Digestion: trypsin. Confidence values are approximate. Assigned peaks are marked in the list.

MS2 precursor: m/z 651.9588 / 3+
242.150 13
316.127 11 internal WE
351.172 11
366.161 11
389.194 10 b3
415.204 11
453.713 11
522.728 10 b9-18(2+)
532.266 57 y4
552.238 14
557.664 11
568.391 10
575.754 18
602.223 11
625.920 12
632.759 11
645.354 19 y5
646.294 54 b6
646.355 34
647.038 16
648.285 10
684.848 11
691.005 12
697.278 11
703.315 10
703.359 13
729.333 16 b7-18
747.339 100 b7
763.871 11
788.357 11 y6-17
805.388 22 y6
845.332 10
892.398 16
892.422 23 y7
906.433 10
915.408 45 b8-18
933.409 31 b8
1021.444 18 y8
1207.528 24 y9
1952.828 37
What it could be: {"RMTAGETWESC(cam)LDEIR": "secure, 99%"}
Monoisotopic mass: 1952.8720 Da; Mass error: -8.9 ppm; Matched intensity: 57%; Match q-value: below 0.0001; Precursor neutral mass: 1952.855 Da; Residues whose order the peaks leave open: R1-T3, A4-E6, D13-R16